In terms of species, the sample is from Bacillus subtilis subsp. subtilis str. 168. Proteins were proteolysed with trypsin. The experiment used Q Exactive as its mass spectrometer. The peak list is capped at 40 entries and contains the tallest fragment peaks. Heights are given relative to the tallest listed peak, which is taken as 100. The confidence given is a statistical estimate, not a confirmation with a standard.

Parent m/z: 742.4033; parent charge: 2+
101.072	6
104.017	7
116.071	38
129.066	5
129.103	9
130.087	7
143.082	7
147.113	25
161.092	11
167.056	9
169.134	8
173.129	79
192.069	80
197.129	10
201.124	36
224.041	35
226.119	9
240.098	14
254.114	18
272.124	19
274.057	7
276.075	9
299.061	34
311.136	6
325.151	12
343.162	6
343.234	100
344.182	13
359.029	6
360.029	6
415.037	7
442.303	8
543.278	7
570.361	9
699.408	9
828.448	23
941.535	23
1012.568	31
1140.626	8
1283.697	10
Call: TVE[Methyl]QAIEEGAVPVK
Reliability: very likely
Other contenders: -
PTMs: methylation on E3
Calculated monoisotopic mass: 1482.7930 Da
Precursor error: -0.6 ppm
Intensity explained: 63%
Bond coverage: 10 of 13
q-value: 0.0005
Source protein: Benzaldehyde dehydrogenase YfmT (yfmT, O06478)
Residues: 341-354
Protein's organism: Bacillus subtilis
Labelled peaks:
101.072	6 "immonium Q"
104.017	7 "unknown"
116.071	38 "unknown"
129.066	5 "internal GA"
129.103	9 "y1-H2O"
130.087	7 "y1-NH3"
143.082	7 "unknown"
147.113	25 "y1"
161.092	11 "unknown"
167.056	9 "unknown"
169.134	8 "internal VP-CO"
173.129	79 "a2"
192.069	80 "unknown"
197.129	10 "internal VP"
201.124	36 "b2"
224.041	35 "unknown"
226.119	9 "unknown"
240.098	14 "unknown"
254.114	18 "internal E[Methyl]Q-H2O"
272.124	19 "internal E[Methyl]Q"
274.057	7 "unknown"
276.075	9 "unknown"
299.061	34 "unknown"
311.136	6 "unknown"
325.151	12 "internal E[Methyl]QA-H2O"
343.162	6 "internal E[Methyl]QA"
343.234	100 "y3"
344.182	13 "b3"
359.029	6 "unknown"
360.029	6 "unknown"
415.037	7 "unknown"
442.303	8 "y4"
543.278	7 "b5"
570.361	9 "y6"
699.408	9 "y7"
828.448	23 "y8"
941.535	23 "y9"
1012.568	31 "y10"
1140.626	8 "y11"
1283.697	10 "y12"